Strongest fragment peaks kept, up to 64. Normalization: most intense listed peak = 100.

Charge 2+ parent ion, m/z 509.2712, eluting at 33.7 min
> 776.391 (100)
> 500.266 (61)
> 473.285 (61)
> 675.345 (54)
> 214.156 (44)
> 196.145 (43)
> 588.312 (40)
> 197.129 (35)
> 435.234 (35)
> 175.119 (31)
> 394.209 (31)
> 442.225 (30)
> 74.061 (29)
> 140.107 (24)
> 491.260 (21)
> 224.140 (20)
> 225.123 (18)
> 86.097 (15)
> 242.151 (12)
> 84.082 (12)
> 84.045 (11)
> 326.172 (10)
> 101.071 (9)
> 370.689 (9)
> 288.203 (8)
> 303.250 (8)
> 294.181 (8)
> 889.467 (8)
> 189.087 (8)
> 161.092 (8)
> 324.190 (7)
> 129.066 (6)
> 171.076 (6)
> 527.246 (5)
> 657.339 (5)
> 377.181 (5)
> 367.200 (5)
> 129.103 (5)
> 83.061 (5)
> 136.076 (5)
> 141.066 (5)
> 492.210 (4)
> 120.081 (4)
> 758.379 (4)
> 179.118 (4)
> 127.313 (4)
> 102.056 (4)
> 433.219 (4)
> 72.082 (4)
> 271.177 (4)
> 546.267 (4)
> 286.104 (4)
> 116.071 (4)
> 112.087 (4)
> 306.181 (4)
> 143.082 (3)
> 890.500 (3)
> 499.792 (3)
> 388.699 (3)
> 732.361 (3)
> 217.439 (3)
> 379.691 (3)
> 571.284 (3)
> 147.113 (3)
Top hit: QLTSDGQLR
ID confidence: secure, 99%
Lower-ranked matches: n/a
Theoretical neutral mass: 1016.5251 Da
Precursor error: +2.7 ppm
Matched intensity: 62%
Bonds covered: 7 of 8
Source protein: Mitochondrial enolase superfamily member 1 (ENOSF1, Q7L5Y1)
Location: 94-102
Protein's organism: Homo sapiens
Peak assignments: Imm-T (74.061), Imm-Q-NH3 (84.045), Imm-L/I (86.097), a1 (101.071), Imm-R-NH3 (112.087), TS-CO internal (161.092), TS-H2O internal (171.076), y1 (175.119), TS internal (189.087), a2 (214.156), b2-H2O (224.140), b2-NH3 (225.123), b2 (242.151), y2-NH3 (271.177), y2 (288.203), b3-NH3 (326.172), y7-H2O²⁺ (379.691), y7²⁺ (388.699), y4 (473.285), p-H2O²⁺ (500.266), b5-H2O (527.246), y5-NH3 (571.284), y5 (588.312), y6-H2O (657.339), y6 (675.345), y7-H2O (758.379), y7 (776.391), y8 (889.467)

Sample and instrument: Species: Homo sapiens. The protease here was trypsin. Measured on Q Exactive HF (HCD).